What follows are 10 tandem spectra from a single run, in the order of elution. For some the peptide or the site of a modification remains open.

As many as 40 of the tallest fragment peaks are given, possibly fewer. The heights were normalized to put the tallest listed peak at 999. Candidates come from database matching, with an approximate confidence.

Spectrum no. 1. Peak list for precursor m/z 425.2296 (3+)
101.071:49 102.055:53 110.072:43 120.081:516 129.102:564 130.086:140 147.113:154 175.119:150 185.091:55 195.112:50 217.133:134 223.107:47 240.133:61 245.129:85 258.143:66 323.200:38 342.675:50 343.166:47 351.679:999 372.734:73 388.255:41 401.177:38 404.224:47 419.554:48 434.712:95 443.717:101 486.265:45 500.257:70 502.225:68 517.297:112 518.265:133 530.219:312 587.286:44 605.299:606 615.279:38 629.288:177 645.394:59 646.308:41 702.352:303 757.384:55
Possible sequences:
  DREEVKEIQK: 0.99
Monoisotopic mass: 1272.6674 Da; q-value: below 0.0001
Fragment ions:
  129.102 y1-H2O
  530.219 b4
  629.288 b5
  147.113 y1
  130.086 y1-NH3
  517.297 y4
  443.717 b7 2+
  434.712 b7-H2O 2+
  372.734 y6 2+
  500.257 b8 2+
  502.225 a4
  258.143 y2-NH3
  645.394 y5
  757.384 b6
  102.055 immonium E
  101.071 immonium Q
  419.554 precursor-NH3 3+
  388.255 y3
  323.200 y5 2+
  401.177 b3
Likely interfering peptide: FPSNTQR/2 at m/z 425.21, with y1 175.119, b2 245.129, y3 404.224, y4 518.265, y5 605.299, y6 702.352

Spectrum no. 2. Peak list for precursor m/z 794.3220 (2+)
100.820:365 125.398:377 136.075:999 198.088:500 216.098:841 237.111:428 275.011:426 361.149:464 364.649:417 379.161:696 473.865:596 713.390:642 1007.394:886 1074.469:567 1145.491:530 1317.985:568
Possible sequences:
  NTYAMM(ox)DTMGSGHR: 0.30
  NTYAMMDTM(ox)GSGHR: 0.25
  something else: 0.45
Fragment ions (top candidate):
  136.075 immonium Y
  1007.394 y9
  216.098 b2
  379.161 b3
  198.088 b2-H2O
  361.149 b3-H2O

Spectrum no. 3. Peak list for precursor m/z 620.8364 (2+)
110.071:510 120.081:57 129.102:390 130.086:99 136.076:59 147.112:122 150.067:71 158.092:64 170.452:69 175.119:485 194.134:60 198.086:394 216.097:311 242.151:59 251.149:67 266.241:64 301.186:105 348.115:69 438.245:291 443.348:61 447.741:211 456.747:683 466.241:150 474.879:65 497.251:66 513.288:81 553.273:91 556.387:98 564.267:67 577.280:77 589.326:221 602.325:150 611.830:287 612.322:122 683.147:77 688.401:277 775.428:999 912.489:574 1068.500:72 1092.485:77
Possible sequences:
  GSALHSVTVVDR: 0.99
Monoisotopic mass: 1239.6571 Da; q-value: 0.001
Fragment ions:
  775.428 y7
  456.747 y8 2+
  912.489 y8
  110.071 immonium H
  175.119 y1
  198.086 b3-H2O
  216.097 b3
  438.245 a5
  611.830 precursor-H2O 2+
  688.401 y6
  589.326 y5
  447.741 y8-H2O 2+
  466.241 b5
  612.322 precursor-NH3 2+
  553.273 b6
  513.288 y9 2+
  251.149 internal-LH
  158.092 y1-NH3

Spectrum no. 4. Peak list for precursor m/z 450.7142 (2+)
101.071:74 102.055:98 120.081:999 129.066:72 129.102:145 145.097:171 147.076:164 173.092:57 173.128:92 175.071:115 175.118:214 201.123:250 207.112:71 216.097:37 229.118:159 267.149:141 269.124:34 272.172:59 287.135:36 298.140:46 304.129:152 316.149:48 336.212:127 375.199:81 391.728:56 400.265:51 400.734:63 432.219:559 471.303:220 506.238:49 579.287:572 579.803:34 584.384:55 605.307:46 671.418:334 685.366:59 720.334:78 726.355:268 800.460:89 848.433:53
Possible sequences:
  SSFFGAER: 0.99
Monoisotopic mass: 899.4137 Da; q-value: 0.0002
Fragment ions:
  120.081 immonium F
  579.287 y5
  432.219 y4
  726.355 y6
  175.118 y1
  147.076 a2
  304.129 b3-H2O
  175.071 b2
  102.055 immonium E
  375.199 y3
  101.071 internal-GA-CO
  129.066 internal-GA
  287.135 y2-NH3
Likely interfering peptide: TAQSIKDVMAER/3 at m/z 450.23, with b2 173.092, y4 506.238, y5 605.307, y6 720.334, y7 848.433

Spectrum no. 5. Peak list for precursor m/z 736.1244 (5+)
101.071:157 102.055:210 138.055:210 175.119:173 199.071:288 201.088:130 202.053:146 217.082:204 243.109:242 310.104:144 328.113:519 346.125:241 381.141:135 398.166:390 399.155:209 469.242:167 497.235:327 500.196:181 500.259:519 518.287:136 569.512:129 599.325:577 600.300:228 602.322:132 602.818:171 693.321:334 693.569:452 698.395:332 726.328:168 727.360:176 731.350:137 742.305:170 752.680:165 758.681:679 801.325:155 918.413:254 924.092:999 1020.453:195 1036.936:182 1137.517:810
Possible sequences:
  ESEATGNAM(ox)PDNAVPHGEENHPSSGFDGQVVSHTR: 0.90
Monoisotopic mass: 3675.5880 Da; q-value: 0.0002
Fragment ions:
  924.092 y26 3+
  1137.517 y21 2+
  758.681 y21 3+
  599.325 y5
  500.259 y4
  328.113 b3-H2O
  398.166 internal-PDNA
  698.395 y6
  497.235 internal-PDNAV
  199.071 b2-H2O
  243.109 internal-GNA
  346.125 b3
  102.055 a1
  399.155 b4-H2O
  217.082 b2
  1020.453 y19 2+
  500.196 b5-H2O
  175.119 y1
  742.305 b8-H2O
  726.328 y20 3+
  101.071 immonium Q
  201.088 internal-EA

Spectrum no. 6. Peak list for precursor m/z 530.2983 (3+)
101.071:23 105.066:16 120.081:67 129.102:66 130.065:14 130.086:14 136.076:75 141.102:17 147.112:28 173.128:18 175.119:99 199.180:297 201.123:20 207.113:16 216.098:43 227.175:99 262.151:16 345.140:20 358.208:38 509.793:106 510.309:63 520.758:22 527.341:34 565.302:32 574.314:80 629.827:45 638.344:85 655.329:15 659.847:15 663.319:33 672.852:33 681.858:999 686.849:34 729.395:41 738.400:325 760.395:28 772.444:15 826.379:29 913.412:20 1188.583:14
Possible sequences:
  ILSQETQYVPVRR: 0.99
Monoisotopic mass: 1587.8733 Da; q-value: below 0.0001
Fragment ions:
  681.858 y11 2+
  738.400 y12 2+
  199.180 a2
  509.793 y8 2+
  227.175 b2
  175.119 y1
  638.344 y10 2+
  574.314 y9 2+
  136.076 immonium Y
  510.309 y4-NH3
  629.827 y10-NH3 2+
  216.098 internal-SQ
  729.395 y12-H2O 2+
  527.341 y4
  672.852 y11-H2O 2+
  101.071 immonium Q
  201.123 internal-LS
  345.140 internal-SQE
  173.128 internal-LS-CO
  655.329 b6-NH3
  772.444 y6-NH3

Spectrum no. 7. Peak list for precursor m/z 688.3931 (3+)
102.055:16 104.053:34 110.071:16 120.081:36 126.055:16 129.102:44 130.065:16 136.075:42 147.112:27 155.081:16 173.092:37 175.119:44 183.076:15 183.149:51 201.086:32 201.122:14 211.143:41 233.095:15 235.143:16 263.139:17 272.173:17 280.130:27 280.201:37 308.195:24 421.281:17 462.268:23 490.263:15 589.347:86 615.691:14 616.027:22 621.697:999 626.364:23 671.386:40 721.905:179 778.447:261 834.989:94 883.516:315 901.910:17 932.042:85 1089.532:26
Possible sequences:
  EAPPILTSRPVSQGALATVR: 0.90
Monoisotopic mass: 2062.1535 Da; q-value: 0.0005
Fragment ions:
  621.697 y18 3+
  883.516 y17 2+
  778.447 y15 2+
  721.905 y14 2+
  834.989 y16 2+
  589.347 y17 3+
  932.042 y18 2+
  183.149 internal-PI-CO
  175.119 y1
  211.143 internal-PI
  671.386 y13 2+
  173.092 a2
  201.086 b2
  280.130 b3-H2O
  308.195 internal-PPI
  421.281 internal-PPIL
  102.055 a1
  183.076 b2-H2O
  490.263 b5-H2O
  201.122 internal-TV

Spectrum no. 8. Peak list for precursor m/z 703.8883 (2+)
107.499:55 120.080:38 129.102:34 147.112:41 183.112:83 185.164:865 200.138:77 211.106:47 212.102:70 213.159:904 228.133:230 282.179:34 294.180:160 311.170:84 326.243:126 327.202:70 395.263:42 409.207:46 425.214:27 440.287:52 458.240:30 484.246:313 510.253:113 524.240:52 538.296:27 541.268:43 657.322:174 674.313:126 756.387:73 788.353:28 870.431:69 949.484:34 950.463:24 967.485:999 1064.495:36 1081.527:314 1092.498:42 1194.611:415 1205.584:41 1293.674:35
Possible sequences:
  IVLNPNVFTDFK: 0.99
Monoisotopic mass: 1405.7606 Da; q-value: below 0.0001
Fragment ions:
  967.485 y8
  213.159 b2
  185.164 a2
  1194.611 y10
  1081.527 y9
  484.246 y8 2+
  228.133 internal-LN
  657.322 y5
  294.180 y2
  674.313 internal-PNVFTD
  326.243 b3
  510.253 y4
  311.170 internal-PNV
  200.138 internal-LN-CO
  756.387 y6
  212.102 internal-NP
  327.202 internal-VLN
  870.431 y7
  440.287 b4
  409.207 y3
  541.268 y9 2+
  147.112 y1
  120.080 immonium F
  1064.495 y9-NH3
  1293.674 y11
  129.102 y1-H2O
  458.240 internal-PNVF
  425.214 internal-NPNV
  950.463 y8-NH3

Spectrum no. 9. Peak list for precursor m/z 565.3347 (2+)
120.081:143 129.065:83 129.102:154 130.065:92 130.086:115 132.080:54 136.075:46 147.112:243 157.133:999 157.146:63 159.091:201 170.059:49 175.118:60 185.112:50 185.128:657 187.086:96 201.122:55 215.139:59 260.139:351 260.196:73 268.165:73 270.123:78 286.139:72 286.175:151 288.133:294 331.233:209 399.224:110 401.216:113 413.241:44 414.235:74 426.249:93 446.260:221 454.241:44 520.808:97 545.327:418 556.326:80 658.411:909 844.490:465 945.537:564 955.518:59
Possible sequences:
  ALTWLVDALK: 0.99
Monoisotopic mass: 1128.6543 Da; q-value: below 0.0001
Fragment ions:
  157.133 a2
  658.411 y6
  185.128 b2
  945.537 y8
  844.490 y7
  545.327 y5
  260.139 internal-TW-CO
  288.133 internal-TW
  147.112 y1
  446.260 y4
  331.233 y3
  159.091 immonium W
  129.102 y1-H2O
  286.175 b3
  130.086 y1-NH3
  401.216 internal-LTW
  399.224 internal-LVDA
  520.808 y9-H2O 2+
  556.326 precursor-H2O 2+
  270.123 internal-TW-H2O
  414.235 y7-NH3 2+
  268.165 b3-H2O
  260.196 y2
  286.139 internal-VDA
  215.139 internal-LT
  454.241 b4-H2O

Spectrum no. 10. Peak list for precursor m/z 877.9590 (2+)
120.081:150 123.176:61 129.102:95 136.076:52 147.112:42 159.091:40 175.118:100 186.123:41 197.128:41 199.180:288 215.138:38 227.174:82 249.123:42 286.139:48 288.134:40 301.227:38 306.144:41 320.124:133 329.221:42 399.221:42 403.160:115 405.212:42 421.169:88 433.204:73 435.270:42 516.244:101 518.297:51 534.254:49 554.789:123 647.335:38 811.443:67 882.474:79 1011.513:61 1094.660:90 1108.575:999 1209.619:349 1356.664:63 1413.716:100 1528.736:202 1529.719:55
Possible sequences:
  IIDGFTPEAYNVFLR: 0.99
Monoisotopic mass: 1753.9039 Da; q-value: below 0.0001
Fragment ions:
  1108.575 y9
  1209.619 y10
  199.180 a2
  1528.736 y13
  120.081 immonium F
  320.124 internal-DGF
  554.789 y9 2+
  1413.716 y12
  175.118 y1
  421.169 internal-DGFT
  227.174 b2
  882.474 y7
  433.204 internal-IDGF
  811.443 y6
  1011.513 y8
  136.076 immonium Y
  286.139 internal-IDG
  435.270 y3
  399.221 b4
  249.123 internal-FT
  306.144 internal-GFT
  288.134 internal-GFT-H2O
  647.335 b6

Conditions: The sample comes from Marchantia polymorpha. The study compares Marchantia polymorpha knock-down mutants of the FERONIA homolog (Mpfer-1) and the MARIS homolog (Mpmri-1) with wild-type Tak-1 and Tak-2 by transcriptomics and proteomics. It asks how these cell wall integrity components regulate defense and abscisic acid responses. Recorded for this sample: run type: fraction series; material: thallus with rhizoids; pooled conditions: Tak-1, Tak-2, Mpfer-1, Mpmri-1; extract: strong cation exchange fractionation; fraction: SCX fraction 8. Digestion enzyme: trypsin. Acquisition details: instrument Q Exactive Plus, fragmentation HCD.